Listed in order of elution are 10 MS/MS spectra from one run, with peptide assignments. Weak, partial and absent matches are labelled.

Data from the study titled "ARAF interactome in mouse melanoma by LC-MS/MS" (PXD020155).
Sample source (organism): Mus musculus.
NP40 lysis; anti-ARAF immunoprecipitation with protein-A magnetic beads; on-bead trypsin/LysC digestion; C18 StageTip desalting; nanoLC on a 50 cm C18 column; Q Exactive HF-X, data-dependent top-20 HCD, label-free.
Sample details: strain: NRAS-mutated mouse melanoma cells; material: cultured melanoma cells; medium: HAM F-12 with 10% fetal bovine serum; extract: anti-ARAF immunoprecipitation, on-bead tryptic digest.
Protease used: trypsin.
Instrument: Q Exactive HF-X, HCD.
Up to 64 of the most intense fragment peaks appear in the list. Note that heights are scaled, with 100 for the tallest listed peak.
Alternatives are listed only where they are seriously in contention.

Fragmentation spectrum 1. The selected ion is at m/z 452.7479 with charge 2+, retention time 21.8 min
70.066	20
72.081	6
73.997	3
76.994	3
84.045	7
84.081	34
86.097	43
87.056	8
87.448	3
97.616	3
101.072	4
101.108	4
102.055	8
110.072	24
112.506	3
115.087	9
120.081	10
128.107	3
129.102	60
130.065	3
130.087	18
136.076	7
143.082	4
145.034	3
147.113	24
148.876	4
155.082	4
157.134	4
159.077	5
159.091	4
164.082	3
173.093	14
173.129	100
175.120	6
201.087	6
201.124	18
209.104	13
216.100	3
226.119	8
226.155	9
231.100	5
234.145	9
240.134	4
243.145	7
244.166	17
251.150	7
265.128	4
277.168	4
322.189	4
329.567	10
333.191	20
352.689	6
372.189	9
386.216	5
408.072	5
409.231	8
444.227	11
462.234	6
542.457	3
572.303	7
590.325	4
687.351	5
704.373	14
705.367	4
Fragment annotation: [(147.113, "y1+"), (333.191, "y2+"), (462.234, "y3+"), (590.325, "y4+"), (704.373, "y5+"), (352.689, "y5++"), (409.231, "y6++"), (201.124, "b2+"), (572.303, "b5+"), (129.102, "y1-H2O+"), (130.087, "y1-NH3+"), (687.351, "y5-NH3+"), (173.129, "a2+"), (243.145, "NK internal"), (372.189, "NKE internal"), (84.045, "imm E-H2O"), (84.081, "imm K-NH3"), (86.097, "imm L/I"), (87.056, "imm N"), (101.108, "imm K"), (102.055, "imm E"), (159.091, "imm W")]
ID: SLNKEWK [very strong, 99%]
Molecular formula: C41H65N11O12
Explained intensity: 60%
Bond coverage: 6 of 6
Residues whose order the peaks leave open: none

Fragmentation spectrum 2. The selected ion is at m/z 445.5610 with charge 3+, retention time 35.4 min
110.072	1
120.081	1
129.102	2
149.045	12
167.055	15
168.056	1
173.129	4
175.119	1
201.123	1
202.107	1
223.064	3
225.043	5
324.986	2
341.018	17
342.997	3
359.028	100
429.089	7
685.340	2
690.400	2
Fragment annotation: [(175.119, "y1+"), (685.340, "y5+"), (110.072, "imm H"), (120.081, "imm F")]
ID: KFNM(ox)IPFEHR [weak, 60%]

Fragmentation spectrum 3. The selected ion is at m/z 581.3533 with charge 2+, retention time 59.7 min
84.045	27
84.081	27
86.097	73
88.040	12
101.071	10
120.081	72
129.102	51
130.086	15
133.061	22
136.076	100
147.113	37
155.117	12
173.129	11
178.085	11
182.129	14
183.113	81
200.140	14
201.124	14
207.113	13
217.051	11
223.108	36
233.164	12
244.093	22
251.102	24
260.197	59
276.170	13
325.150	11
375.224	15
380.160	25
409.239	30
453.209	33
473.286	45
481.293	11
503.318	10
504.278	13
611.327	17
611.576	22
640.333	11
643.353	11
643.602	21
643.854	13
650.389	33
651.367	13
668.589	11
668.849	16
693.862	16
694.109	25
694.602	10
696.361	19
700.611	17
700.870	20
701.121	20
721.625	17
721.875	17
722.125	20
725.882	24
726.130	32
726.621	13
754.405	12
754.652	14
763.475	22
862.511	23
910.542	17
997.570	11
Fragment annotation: [(147.113, "y1+"), (862.511, "y7+"), (481.293, "y8++"), (201.124, "b2+"), (504.278, "b5+"), (129.102, "y1-H2O+"), (130.086, "y1-NH3+"), (183.113, "b2-H2O+"), (997.570, "b9-H2O+"), (173.129, "a2+"), (84.045, "imm E-H2O"), (84.081, "imm K-NH3"), (86.097, "imm L/I"), (120.081, "imm F")]
ID: LSVGFELLRK [strong, 90%]
Molecular formula: C54H92N14O14
Explained intensity: 31%
Bond coverage: 4 of 9
Taxon: Mus musculus
Residues whose order the peaks leave open: L1-S2, G4-F5, E6-R9

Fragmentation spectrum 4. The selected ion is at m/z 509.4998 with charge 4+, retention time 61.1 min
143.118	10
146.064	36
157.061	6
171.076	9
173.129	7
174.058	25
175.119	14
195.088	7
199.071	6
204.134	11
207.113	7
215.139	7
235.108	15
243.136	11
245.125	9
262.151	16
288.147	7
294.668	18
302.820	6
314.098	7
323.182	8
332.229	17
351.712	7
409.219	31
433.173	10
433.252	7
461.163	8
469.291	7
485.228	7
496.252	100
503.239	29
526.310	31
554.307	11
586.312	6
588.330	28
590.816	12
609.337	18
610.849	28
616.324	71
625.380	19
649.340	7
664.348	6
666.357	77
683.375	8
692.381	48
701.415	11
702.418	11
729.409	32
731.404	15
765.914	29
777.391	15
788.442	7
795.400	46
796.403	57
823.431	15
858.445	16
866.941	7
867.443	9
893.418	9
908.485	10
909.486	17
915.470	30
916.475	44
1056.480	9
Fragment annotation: [(204.134, "y2+"), (332.229, "y3+"), (469.291, "y4+"), (526.310, "y5+"), (625.380, "y6+"), (788.442, "y7+"), (554.307, "y9++"), (610.849, "y10++"), (692.381, "y11++"), (765.914, "y12++"), (823.431, "y13++"), (866.941, "y14++"), (174.058, "b1+"), (146.064, "a1+"), (323.182, "GHK internal"), (867.443, "y14++ isotope")]
ID: (ac)-MESDFYLRYYVGHKGK [very strong, 99%]
Molecular formula: C94H135N23O26S
Explained intensity: 25%
Bond coverage: 13 of 15
Taxon: Mus musculus
Residues whose order the peaks leave open: R8-Y9, G15-K16
Another precursor seems to contribute: MRQSILEGLSFSR, charge 3, m/z 508.61; its peaks: y1+ 175.119, y2+ 262.151, b2+ 288.147, y3+ 409.219, y4+ 496.252, b4+ 503.239, y5+ 609.337, b5+ 616.324, y6+ 666.357, b6+ 729.409, y7+ 795.400, b7+ 858.445, y8+ 908.485, b8+ 915.470

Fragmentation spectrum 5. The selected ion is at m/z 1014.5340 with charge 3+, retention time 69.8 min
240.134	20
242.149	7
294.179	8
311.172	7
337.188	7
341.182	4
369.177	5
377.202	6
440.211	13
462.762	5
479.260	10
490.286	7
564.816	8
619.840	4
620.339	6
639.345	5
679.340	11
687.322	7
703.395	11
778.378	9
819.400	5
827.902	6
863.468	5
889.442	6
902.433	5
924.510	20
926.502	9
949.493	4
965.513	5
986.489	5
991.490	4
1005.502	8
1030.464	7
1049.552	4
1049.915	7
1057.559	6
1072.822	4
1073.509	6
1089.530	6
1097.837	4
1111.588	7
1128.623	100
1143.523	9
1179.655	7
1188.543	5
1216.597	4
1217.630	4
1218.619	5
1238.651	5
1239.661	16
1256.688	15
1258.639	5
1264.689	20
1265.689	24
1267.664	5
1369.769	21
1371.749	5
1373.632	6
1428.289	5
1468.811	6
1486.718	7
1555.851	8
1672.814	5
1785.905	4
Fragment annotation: [(377.202, "y3+"), (490.286, "y4+"), (703.395, "y6+"), (1128.623, "y10+"), (564.816, "y10++"), (1256.688, "y11+"), (1369.769, "y12+"), (1468.811, "y13+"), (1555.851, "y14+"), (986.489, "b11+"), (1073.509, "b12+"), (1188.543, "b13+"), (1373.632, "b15+"), (687.322, "b15++"), (1486.718, "b16+"), (1672.814, "b18+"), (1785.905, "b19+"), (1111.588, "y10-NH3+"), (1238.651, "y11-H2O+"), (1239.661, "y11-NH3+"), (619.840, "y11-H2O++"), (620.339, "y11-NH3++"), (341.182, "b8-NH3++"), (778.378, "b17-H2O++"), (827.902, "b18-H2O++"), (1218.619, "b25-NH3++"), (1267.664, "b26-H2O++"), (242.149, "QL internal"), (639.345, "PNTINV internal")]
ID: GTGKPGSLSNSSDGQLSVLQPNTINVLTEK [strong, 90%]
Molecular formula: C128H217N37O48
Explained intensity: 52%
Bond coverage: 12 of 29
Taxon: Mus musculus
Residues whose order the peaks leave open: G1-S11, G14-Q15, P21-I24, N25-V26, T28-K30

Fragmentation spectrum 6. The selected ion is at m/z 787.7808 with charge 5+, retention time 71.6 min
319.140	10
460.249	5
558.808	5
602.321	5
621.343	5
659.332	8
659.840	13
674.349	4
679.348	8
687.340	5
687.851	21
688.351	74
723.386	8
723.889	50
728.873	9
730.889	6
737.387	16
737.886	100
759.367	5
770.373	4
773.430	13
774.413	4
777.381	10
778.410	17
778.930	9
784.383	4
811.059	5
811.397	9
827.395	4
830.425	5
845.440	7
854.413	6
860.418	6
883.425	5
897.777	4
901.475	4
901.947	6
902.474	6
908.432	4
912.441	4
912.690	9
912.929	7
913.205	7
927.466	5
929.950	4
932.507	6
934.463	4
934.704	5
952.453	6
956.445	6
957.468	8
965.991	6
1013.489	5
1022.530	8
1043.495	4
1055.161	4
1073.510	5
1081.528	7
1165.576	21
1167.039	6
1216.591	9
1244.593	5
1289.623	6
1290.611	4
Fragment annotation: [(460.249, "y4+"), (1081.528, "y17++"), (1165.576, "y19++"), (811.059, "y20+++"), (1289.623, "y21++"), (897.777, "y22+++"), (827.395, "b8+"), (956.445, "y8-H2O+"), (811.397, "y20+++ isotope")]
ID: NSSPRSPTNSSEIFTPAHEENVRFIYEAWQGVER [strong, 90%]
Molecular formula: C172H256N50O57
Explained intensity: 10%
Bond coverage: 7 of 33
Taxon: Mus musculus
Residues whose order the peaks leave open: N1-T8, N9-E12, P16-A17, H18-Q30, G31-R34

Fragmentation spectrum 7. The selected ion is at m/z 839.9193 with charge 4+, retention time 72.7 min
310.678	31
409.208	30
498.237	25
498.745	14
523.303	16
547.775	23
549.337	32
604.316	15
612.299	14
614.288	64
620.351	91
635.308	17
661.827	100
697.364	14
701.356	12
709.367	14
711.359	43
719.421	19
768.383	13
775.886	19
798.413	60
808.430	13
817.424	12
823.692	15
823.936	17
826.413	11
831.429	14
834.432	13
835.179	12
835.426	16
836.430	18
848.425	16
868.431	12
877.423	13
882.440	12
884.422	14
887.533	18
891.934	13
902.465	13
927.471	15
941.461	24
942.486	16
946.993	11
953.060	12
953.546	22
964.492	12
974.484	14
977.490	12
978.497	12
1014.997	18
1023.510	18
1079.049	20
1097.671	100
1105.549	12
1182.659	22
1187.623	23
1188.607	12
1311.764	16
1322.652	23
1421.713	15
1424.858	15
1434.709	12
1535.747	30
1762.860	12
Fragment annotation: [(523.303, "y5+"), (620.351, "y6+"), (310.678, "y6++"), (719.421, "y7+"), (1187.623, "y11+"), (701.356, "y13++"), (798.413, "y15++"), (1105.549, "b9+"), (1434.709, "b12+"), (1535.747, "b13+"), (768.383, "b13++"), (978.497, "b17++"), (831.429, "y8-NH3+"), (902.465, "y17-H2O++"), (941.461, "b8-NH3+"), (835.426, "prec-H2O++++"), (409.208, "PPVD internal"), (635.308, "PEPPVD internal")]
ID: VNMISREQFDTLTPEPPVDPNQEVPPGPPR [strong, 90%]
Molecular formula: C147H230N40O48S
Explained intensity: 32%
Bond coverage: 9 of 29
Taxon: Mus musculus
Residues whose order the peaks leave open: V1-F9, D10-L12, P14-E15, V18-D19, P20-E23, P26-R30

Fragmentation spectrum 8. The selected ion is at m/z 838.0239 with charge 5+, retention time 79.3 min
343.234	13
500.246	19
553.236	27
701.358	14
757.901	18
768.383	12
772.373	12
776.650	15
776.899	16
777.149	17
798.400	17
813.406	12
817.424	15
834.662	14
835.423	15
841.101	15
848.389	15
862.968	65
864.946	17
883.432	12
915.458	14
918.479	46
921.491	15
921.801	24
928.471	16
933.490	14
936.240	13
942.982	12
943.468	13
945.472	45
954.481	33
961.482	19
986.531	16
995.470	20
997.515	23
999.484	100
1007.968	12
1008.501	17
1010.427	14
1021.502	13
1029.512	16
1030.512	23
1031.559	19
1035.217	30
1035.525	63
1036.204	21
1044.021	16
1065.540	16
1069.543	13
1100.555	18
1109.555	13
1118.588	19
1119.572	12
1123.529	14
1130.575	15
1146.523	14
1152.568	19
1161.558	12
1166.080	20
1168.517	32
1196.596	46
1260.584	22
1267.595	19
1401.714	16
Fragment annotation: [(945.472, "y9+"), (1130.575, "y11+"), (1401.714, "y14+"), (701.358, "y14++"), (757.901, "y15++"), (862.968, "y17++"), (928.471, "y18++"), (1065.540, "b20++"), (1166.080, "b22++"), (1021.502, "b19-NH3++"), (1100.555, "b21-NH3++")]
ID: NSNMPETQKPPRWGPLGPAASNMPLLGDVGKPVADMVEGK [weak, 60%]

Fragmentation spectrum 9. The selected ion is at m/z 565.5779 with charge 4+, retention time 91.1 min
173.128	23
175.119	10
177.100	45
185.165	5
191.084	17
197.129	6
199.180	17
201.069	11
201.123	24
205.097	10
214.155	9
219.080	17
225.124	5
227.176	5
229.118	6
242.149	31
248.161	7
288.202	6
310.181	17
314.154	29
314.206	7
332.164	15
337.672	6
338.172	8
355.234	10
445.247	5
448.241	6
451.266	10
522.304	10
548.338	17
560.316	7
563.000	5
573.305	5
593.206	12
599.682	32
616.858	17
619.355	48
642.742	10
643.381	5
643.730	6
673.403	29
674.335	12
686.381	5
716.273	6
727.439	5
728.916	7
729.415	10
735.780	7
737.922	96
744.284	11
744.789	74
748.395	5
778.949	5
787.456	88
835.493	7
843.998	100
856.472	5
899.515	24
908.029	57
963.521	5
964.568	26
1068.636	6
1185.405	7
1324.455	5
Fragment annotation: [(175.119, "y1+"), (288.202, "y2+"), (451.266, "y3+"), (522.304, "y4+"), (619.355, "y5+"), (310.181, "y5++"), (748.395, "y6+"), (963.521, "y8+"), (560.316, "y9++"), (616.858, "y10++"), (673.403, "y11++"), (737.922, "y12++"), (787.456, "y13++"), (843.998, "y14++"), (563.000, "y14+++"), (908.029, "y15++"), (964.568, "y16++"), (643.381, "y16+++"), (219.080, "b2+"), (332.164, "b3+"), (445.247, "b4+"), (573.305, "b5+"), (728.916, "y12-H2O++"), (778.949, "y13-NH3++"), (899.515, "y15-NH3++"), (201.069, "b2-H2O+"), (314.154, "b3-H2O+"), (191.084, "a2+"), (173.128, "SL-CO internal"), (199.180, "LL-CO internal"), (201.123, "SL internal"), (214.155, "LQ-CO internal"), (227.176, "LL internal"), (229.118, "VE internal"), (242.149, "LQ internal"), (314.206, "SLL internal"), (355.234, "LLQ internal"), (729.415, "y12-H2O++ isotope")]
ID: MSLLQLVEILRSKEPAYIR [very strong, 99%]
Molecular formula: C102H175N27O28S
Explained intensity: 72%
Bond coverage: 16 of 18
Taxon: Mus musculus
Residues whose order the peaks leave open: M1-S2, S12-K13

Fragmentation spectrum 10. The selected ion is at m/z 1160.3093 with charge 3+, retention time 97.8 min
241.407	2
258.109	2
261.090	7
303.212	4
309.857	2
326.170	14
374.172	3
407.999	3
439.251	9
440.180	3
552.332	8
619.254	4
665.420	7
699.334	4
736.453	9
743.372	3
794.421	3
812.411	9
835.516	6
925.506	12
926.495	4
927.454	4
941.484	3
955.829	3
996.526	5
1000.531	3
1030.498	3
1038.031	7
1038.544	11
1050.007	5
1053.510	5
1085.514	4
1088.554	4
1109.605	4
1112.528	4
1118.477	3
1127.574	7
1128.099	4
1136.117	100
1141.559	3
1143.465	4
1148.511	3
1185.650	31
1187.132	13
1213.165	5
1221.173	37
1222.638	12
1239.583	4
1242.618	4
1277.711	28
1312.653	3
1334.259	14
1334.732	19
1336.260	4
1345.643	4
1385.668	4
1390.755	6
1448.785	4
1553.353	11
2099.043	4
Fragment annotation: [(303.212, "y2+"), (1136.117, "y19++"), (1185.650, "y20++"), (1221.173, "y21++"), (1277.711, "y22++"), (1334.259, "y23++"), (1553.353, "y27++"), (261.090, "b2+"), (374.172, "b3+"), (699.334, "b6+"), (812.411, "b7+"), (925.506, "b8+"), (1109.605, "b10+"), (1448.785, "y11-NH3+"), (794.421, "b7-H2O+"), (258.109, "QE internal"), (326.170, "PLD internal"), (439.251, "IPLD internal"), (665.420, "PLDLLL internal")]
ID: EMIPLDLLLAVPVPGVNIEEHLQLRQEEKR [strong, 90%]
Molecular formula: C155H260N42O46S
Explained intensity: 59%
Bond coverage: 9 of 29
Taxon: Mus musculus
Residues whose order the peaks leave open: E1-M2, P4-D6, P12-E28, K29-R30